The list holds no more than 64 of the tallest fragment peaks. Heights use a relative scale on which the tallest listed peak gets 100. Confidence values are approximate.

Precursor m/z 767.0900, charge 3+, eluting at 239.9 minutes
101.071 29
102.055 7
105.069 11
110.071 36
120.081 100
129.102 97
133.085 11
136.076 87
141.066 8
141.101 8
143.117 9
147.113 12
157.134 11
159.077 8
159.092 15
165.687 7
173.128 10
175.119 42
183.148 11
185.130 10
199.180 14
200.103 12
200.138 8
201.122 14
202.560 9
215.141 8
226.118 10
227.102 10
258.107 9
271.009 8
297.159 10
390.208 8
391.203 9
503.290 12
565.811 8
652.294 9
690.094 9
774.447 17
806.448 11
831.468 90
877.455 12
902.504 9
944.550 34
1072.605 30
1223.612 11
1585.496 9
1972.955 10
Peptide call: QANWLSVSNIIQLGGTIIGSAR selected as M+1
Estimated probability: 80%
Could also be: QANWLSVSN(+0.98)IIQLGGTIIGSAR [5%]
Protein: ATP-dependent 6-phosphofructokinase, liver type (PFKL, P17858); Location: 67-88; Observed mass: 2298.248 Da (M+1 peak)
Peak labels, assuming the first:
831.468	y9
175.119	y1
944.550	y10
1072.605	y11
101.071	a1
774.447	y8
159.092	imm(W)
200.103	b2
503.290	y5
390.208	y4

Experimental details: The analysed material came from Homo sapiens. Proteome profiling of primary human endothelial cells and fibroblasts activated with interleukin 1-beta, fractionated into secreted, cytoplasmic and nuclear proteins and quantified label-free. This dataset holds the nuclear protein fraction of untreated (control) normal human dermal fibroblasts. The sample: material: primary fibroblasts; treatment: untreated control; extract: nuclear protein fraction; method: LC-MS/MS Q Exactive, data-dependent, label-free. The sample was digested using trypsin. Fragmentation used: HCD.